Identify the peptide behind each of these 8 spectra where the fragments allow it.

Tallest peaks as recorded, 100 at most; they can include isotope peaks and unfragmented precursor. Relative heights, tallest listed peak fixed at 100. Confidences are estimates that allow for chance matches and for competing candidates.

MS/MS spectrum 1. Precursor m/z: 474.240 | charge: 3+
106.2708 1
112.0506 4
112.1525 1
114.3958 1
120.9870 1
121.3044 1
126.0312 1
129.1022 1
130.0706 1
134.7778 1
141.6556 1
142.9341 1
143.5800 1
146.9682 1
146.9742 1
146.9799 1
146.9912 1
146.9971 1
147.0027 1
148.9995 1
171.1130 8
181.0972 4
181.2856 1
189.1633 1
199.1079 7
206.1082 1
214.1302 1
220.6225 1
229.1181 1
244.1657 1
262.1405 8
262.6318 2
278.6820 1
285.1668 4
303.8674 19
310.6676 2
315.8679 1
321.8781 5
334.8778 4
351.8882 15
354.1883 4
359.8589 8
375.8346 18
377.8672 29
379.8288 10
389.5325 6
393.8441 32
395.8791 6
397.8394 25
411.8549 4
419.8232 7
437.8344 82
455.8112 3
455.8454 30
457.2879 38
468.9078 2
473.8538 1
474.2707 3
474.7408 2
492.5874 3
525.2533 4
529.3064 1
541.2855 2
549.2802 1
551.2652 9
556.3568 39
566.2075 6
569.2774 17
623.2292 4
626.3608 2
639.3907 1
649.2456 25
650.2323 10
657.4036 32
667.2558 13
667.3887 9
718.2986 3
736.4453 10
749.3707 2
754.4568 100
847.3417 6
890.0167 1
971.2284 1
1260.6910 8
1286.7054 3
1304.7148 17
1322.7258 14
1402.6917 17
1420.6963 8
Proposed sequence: RQS[+79.9663]GGTPTVGRPK
Probability: 99%
Cleavages seen: 7 of 12 | Protein match: Dynein light intermediate chain (A0A913XXY4) | Protein's organism: Exaiptasia diaphana
Fragment matches:
244.1657 → y2
457.2879 → y4
556.3568 → y5
278.6820 → y5^2
657.4036 → y6
754.4568 → y7
285.1668 → b2
566.2075 → b5
667.2558 → b6
129.1022 → y1-18
639.3907 → y6-18
736.4453 → y7-18
354.1883 → b3-98
206.1082 → b4-98^2
569.2774 → b6-98
649.2456 → b6-18
650.2323 → b6-17
847.3417 → b8-18
1420.6963 → parent
171.1130 → TP-28 internal
181.0972 → TP-18 internal
199.1079 → TP internal
214.1302 → GR internal

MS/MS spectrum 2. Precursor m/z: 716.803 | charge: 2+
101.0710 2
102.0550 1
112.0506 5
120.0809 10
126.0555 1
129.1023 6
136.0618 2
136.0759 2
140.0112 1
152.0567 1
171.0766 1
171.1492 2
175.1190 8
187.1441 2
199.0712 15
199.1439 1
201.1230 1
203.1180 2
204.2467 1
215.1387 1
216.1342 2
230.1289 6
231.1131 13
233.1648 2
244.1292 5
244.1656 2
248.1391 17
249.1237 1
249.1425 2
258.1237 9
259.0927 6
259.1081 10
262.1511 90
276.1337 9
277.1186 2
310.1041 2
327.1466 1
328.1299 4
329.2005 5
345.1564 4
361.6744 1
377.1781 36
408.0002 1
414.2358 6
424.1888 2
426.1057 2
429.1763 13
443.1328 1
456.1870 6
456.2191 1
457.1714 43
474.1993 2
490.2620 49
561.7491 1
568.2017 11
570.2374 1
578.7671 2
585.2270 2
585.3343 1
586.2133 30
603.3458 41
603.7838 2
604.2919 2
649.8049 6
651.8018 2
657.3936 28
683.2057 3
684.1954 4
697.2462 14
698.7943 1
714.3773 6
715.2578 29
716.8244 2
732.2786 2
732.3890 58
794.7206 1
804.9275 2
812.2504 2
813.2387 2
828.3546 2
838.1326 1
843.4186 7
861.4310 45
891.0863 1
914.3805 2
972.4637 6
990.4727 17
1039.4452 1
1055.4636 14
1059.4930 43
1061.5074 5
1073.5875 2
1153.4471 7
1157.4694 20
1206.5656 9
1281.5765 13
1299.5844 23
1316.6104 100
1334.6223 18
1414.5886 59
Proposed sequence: QFS[+79.9663]EEEILDSR
Probability: 99%
Cleavages seen: 9 of 10 | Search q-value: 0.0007 | Protein match: HSF-type DNA-binding domain-containing protein (A0A913XZ10) | Protein's organism: Exaiptasia diaphana
Fragment matches:
175.1190 → y1
262.1511 → y2
377.1781 → y3
490.2620 → y4
603.3458 → y5
732.3890 → y6
861.4310 → y7
990.4727 → y8
1157.4694 → y9
276.1337 → b2
443.1328 → b3
585.3343 → y5-18
714.3773 → y6-18
843.4186 → y7-18
972.4637 → y8-18
1059.4930 → y9-98
570.2374 → y9-18^2
1206.5656 → y10-98
603.7838 → y10-98^2
258.1237 → b2-18
259.1081 → b2-17
345.1564 → b3-98
426.1057 → b3-17
474.1993 → b4-98
683.2057 → b5-18
684.1954 → b5-17
732.2786 → b6-98
812.2504 → b6-18
813.2387 → b6-17
1153.4471 → b9-18
101.0710 → a1
248.1391 → a2
259.0927 → EE internal
102.0550 → imm. E
120.0809 → imm. F
249.1425 → a2 isotope

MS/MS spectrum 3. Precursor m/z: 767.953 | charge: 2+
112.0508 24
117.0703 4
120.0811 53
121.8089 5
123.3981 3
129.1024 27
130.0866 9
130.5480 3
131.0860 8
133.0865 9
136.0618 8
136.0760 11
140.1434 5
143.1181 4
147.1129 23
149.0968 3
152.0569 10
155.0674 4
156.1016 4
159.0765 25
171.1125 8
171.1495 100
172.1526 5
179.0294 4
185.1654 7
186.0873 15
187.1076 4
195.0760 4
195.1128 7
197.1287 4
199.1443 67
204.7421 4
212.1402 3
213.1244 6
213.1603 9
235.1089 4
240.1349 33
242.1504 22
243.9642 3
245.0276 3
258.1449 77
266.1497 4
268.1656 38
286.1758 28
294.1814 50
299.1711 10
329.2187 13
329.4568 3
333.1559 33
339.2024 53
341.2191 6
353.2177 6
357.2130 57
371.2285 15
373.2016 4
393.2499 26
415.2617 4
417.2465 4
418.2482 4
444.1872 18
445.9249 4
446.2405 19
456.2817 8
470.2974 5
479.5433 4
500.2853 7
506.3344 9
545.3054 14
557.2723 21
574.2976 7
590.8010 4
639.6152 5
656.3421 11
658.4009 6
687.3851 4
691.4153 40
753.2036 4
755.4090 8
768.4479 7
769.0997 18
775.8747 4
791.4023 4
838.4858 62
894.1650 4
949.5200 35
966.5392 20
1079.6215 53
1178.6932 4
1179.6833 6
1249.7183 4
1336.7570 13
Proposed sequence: VVSAVLQFGQLVFK
Probability: 99%
Cleavages seen: 11 of 13 | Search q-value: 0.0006 | Protein match: Uncharacterized protein (A0A913XA20) | Protein's organism: Exaiptasia diaphana
Fragment matches:
147.1129 → y1
294.1814 → y2
393.2499 → y3
506.3344 → y4
691.4153 → y6
838.4858 → y7
966.5392 → y8
1079.6215 → y9
1178.6932 → y10
1336.7570 → y12
199.1443 → b2
286.1758 → b3
357.2130 → b4
456.2817 → b5
129.1024 → y1-18
130.0866 → y1-17
949.5200 → y8-17
268.1656 → b3-18
339.2024 → b4-18
171.1495 → a2
329.2187 → a4
143.1181 → AV-28 internal
159.0765 → SA internal
171.1125 → AV internal
185.1654 → VL-28 internal
186.0873 → GQ internal
187.1076 → VS internal
213.1603 → VL internal
240.1349 → VSA-18 internal
242.1504 → LQ internal
258.1449 → VSA internal
299.1711 → GQL internal
333.1559 → QFG internal
341.2191 → VLQ internal
371.2285 → SAVL internal
446.2405 → LQFG internal
120.0811 → imm. F
172.1526 → a2 isotope

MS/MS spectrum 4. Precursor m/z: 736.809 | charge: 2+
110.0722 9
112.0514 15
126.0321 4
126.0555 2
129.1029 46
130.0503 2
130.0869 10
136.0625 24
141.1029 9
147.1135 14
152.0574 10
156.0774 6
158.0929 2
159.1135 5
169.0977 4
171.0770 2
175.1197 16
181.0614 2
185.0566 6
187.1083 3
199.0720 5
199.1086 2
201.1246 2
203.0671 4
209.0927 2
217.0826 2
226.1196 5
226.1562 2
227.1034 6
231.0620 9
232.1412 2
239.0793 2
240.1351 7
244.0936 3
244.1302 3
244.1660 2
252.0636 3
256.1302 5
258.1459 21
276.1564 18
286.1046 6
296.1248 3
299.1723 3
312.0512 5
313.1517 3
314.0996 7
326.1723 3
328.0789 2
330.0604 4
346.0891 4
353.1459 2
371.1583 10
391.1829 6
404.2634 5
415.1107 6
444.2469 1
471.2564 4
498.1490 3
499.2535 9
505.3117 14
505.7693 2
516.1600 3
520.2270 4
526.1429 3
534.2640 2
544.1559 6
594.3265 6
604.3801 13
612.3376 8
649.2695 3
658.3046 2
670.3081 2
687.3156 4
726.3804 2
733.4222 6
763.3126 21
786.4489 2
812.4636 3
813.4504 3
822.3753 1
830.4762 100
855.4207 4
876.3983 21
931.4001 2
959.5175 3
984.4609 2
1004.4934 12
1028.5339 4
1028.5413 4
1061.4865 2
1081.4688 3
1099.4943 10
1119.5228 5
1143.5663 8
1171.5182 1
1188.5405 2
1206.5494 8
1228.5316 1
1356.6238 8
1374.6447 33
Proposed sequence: S[+79.9663]VSDKINEEDEK
Probability: 95%
Cleavages seen: 10 of 11 | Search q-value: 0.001 | Protein match: Uncharacterized protein (A0A913Y6X3) | Protein's organism: Exaiptasia diaphana
Fragment matches:
147.1135 → y1
276.1564 → y2
391.1829 → y3
520.2270 → y4
649.2695 → y5
763.3126 → y6
876.3983 → y7
1004.4934 → y8
1119.5228 → y9
1206.5494 → y10
129.1029 → y1-18
130.0869 → y1-17
258.1459 → y2-18
1188.5405 → y10-18
169.0977 → b2-98
256.1302 → b3-98
371.1583 → b4-98
499.2535 → b5-98
612.3376 → b6-98
726.3804 → b7-98
855.4207 → b8-98
984.4609 → b9-98
1099.4943 → b10-98
1228.5316 → b11-98
239.0793 → a2
444.2469 → SDKI internal
471.2564 → DKIN internal

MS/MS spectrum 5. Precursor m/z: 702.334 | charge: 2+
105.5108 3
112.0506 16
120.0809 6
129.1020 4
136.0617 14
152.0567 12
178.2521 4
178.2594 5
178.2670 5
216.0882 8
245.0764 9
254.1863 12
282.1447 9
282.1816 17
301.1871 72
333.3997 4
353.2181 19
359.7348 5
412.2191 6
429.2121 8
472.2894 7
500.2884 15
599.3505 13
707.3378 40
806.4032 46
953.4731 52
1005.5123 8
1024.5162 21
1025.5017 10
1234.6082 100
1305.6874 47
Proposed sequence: VS[+79.9663]LAFVNYEPGK
Probability: 90%
Cleavages seen: 5 of 11 | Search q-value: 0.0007 | Protein match: Protein kinase domain-containing protein (A0A913Y806) | Protein's organism: Exaiptasia diaphana
Fragment matches:
301.1871 → y3
707.3378 → y6
806.4032 → y7
953.4731 → y8
1024.5162 → y9
129.1020 → y1-18
412.2191 → y4-18
282.1816 → b3-98
353.2181 → b4-98
500.2884 → b5-98
599.3505 → b6-98
1005.5123 → b9-98
120.0809 → imm. F

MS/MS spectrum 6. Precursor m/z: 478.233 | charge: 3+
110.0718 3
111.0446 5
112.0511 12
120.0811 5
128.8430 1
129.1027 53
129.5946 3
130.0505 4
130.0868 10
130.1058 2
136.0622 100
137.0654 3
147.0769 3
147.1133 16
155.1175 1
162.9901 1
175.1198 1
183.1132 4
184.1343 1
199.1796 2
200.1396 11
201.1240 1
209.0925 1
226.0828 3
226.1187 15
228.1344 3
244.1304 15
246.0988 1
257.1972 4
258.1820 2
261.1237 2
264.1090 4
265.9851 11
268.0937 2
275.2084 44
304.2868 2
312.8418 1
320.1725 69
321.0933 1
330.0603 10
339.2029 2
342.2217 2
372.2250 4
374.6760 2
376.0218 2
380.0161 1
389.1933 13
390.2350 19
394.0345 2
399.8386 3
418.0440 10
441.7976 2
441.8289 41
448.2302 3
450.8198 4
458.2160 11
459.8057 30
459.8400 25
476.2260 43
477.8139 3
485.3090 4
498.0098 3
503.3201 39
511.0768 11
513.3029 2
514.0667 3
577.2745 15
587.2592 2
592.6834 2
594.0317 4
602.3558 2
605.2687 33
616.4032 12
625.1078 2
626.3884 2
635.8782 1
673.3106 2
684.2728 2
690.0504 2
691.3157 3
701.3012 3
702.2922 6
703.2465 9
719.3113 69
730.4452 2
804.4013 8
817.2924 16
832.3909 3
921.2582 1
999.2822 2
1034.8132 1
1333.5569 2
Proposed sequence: RYS[+79.9663]SENILDKK
Probability: 70%
Lower-ranked matches: RYSS[+79.9663]ENILDKK (30%)
The peaks do not settle the modification site.
Protein match: Uncharacterized protein (A0A913YMR2) | Protein's organism: Exaiptasia diaphana
Fragment matches (top candidate):
147.1133 → y1
275.2084 → y2
390.2350 → y3
503.3201 → y4
616.4032 → y5
730.4452 → y6
320.1725 → b2
703.2465 → b5
817.2924 → b6
129.1027 → y1-18
130.0868 → y1-17
257.1972 → y2-18
258.1820 → y2-17
129.5946 → y2-17^2
372.2250 → y3-18
485.3090 → y4-18
389.1933 → b3-98
476.2260 → b4-98
605.2687 → b5-98
719.3113 → b6-98
832.3909 → b7-98
200.1396 → NI-28 internal
228.1344 → NI internal
244.1304 → DK internal

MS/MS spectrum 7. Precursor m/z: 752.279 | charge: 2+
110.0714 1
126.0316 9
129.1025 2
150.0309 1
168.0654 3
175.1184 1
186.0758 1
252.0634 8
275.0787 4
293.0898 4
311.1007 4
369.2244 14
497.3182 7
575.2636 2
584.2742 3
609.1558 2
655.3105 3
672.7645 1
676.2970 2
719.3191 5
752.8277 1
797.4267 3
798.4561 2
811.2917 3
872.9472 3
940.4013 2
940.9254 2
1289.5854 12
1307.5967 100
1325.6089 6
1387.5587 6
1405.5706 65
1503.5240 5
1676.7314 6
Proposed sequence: GT[+79.9663]ES[+79.9663]GDNADKPPR
Probability: 90%
Cleavages seen: 4 of 12 | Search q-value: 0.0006 | Protein match: CSD domain-containing protein (A0A913XFC3) | Protein's organism: Exaiptasia diaphana
Fragment matches:
175.1184 → y1
369.2244 → y3
497.3182 → y4
797.4267 → y7
584.2742 → y11-98^2
609.1558 → b6-98

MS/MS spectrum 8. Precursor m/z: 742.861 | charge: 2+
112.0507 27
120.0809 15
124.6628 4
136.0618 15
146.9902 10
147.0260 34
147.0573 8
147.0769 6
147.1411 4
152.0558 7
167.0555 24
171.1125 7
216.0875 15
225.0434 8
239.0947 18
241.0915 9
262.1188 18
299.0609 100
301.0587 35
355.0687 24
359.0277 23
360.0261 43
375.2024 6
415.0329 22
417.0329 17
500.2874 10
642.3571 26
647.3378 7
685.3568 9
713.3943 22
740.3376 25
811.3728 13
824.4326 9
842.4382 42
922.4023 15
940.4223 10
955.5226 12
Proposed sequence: GLFNIEAPTSLS[+79.9663]R
Probability: 50%
Lower-ranked matches: GLFNIEAPTS[+79.9663]LSR (35%); GLFNIEAPT[+79.9663]SLSR (15%)
The peaks do not settle the modification site.
Fragment matches (top candidate):
740.3376 → y6
811.3728 → y7
940.4223 → y8
171.1125 → b2
842.4382 → b8
642.3571 → y6-98
713.3943 → y7-98
922.4023 → y8-18
955.5226 → y9-98
824.4326 → b8-18
375.2024 → LFN internal
120.0809 → imm. F

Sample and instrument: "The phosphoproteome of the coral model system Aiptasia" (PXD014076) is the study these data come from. The biological source of the sample is Exaiptasia diaphana. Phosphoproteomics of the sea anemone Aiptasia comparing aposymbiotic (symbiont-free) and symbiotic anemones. The enzyme used for digestion was trypsin. Processing: isotope clusters collapsed and converted to charge 1; other peaks left as measured.